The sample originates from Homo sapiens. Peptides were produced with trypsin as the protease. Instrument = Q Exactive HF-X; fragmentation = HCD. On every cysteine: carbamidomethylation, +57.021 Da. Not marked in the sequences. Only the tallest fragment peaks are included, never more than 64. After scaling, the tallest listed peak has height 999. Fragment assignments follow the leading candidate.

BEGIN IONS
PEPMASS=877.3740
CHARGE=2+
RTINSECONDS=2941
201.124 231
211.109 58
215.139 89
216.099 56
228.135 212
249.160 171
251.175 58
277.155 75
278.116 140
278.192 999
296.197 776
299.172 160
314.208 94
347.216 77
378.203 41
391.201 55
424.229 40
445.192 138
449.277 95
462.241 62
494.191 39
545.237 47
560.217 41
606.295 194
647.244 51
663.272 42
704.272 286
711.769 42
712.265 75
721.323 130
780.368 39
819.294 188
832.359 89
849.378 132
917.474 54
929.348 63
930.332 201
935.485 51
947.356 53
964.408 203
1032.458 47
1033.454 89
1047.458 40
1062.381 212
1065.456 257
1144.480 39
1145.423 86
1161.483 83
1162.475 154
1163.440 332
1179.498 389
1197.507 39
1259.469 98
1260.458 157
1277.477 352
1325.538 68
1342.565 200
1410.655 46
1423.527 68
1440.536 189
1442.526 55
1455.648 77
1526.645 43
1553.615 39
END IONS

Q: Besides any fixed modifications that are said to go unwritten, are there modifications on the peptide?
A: Yes. Modification entry: phosphorylation on S13 and a heavy SILAC label on R15.

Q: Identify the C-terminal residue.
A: R = arginine.

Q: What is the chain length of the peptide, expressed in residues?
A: 15 residues.

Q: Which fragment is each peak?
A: 201.124 (b2), 215.139 (internal-TL), 216.099 (internal-NT), 249.160 (internal-LY-CO), 277.155 (internal-LY), 278.116 (internal-YN), 278.192 (y2), 296.197 (b3-H2O), 314.208 (b3), 347.216 (y3-H3PO4), 378.203 (internal-TLY), 445.192 (y3), 462.241 (y4-H3PO4), 494.191 (internal-YNTD), 560.217 (y4), 606.295 (y6-H3PO4), 647.244 (y5), 704.272 (y6), 711.769 (y12-H2O 2+), 712.265 (y12-NH3 2+), 721.323 (y7-H3PO4), 819.294 (y7), 849.378 (y8-H3PO4), 929.348 (y8-H2O), 930.332 (y8-NH3), 947.356 (y8), 964.408 (y9-H3PO4), 1032.458 (b9-H2O), 1033.454 (b9-NH3), 1062.381 (y9), 1065.456 (y10-H3PO4), 1145.423 (y10-H2O), 1163.440 (y10), 1179.498 (y11-H3PO4), 1259.469 (y11-H2O), 1260.458 (y11-NH3), 1277.477 (y11), 1342.565 (y12-H3PO4), 1423.527 (y12-NH3), 1440.536 (y12), 1455.648 (y13-H3PO4), 1553.615 (y13)

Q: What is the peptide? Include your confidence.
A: VTLYNTDQDGSDS(+79.97)PR(+6.02) [99%]

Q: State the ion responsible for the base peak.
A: m/z 278.192 corresponds to y2, i.e. the last 2 residues (PR), charge 1+.

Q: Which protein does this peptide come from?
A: Forkhead box protein J3 (FOXJ3, Q9UPW0), residues 211 to 225.